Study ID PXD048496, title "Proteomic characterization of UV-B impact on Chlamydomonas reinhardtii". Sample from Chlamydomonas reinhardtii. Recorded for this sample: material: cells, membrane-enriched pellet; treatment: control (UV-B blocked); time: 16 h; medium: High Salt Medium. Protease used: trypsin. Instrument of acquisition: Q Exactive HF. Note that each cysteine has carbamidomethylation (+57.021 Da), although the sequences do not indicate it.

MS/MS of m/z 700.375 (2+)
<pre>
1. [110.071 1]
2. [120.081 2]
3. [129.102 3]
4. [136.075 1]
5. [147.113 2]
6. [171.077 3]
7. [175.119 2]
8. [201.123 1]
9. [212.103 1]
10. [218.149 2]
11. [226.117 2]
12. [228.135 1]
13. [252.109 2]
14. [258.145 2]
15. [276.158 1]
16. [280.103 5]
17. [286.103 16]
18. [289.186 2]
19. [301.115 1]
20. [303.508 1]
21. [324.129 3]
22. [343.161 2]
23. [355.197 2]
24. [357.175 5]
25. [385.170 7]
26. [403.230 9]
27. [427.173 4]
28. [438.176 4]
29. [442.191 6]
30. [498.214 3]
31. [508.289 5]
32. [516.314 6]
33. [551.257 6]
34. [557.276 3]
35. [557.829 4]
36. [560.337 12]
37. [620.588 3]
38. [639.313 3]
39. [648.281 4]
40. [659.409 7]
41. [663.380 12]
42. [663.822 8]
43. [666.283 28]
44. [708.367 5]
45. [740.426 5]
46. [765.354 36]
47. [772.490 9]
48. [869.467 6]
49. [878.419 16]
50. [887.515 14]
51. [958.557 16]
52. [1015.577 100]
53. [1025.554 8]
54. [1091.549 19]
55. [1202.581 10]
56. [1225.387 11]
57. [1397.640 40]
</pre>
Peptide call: (fo)-AADVGADLVGKVEK, probability 0.85
PTMs: formylation on the N-terminus | Elemental formula: C60H102N16O22 | Theoretical neutral mass: 1398.7355 Da | Intensity explained: 44% | Backbone bonds with an ion: 10 of 13 | Observed mass: 1398.735 Da
Peak identities: 147.113 -> y1, 276.158 -> y2, 560.337 -> y5, 659.409 -> y6, 772.490 -> y7, 887.515 -> y8, 958.557 -> y9, 1015.577 -> y10, 508.289 -> y10^2, 557.829 -> y11^2, 171.077 -> b2, 286.103 -> b3, 385.170 -> b4, 442.191 -> b5, 129.102 -> y1-H2O, 258.145 -> y2-H2O, 357.175 -> a4, 228.135 -> VGA internal, 343.161 -> ADVG internal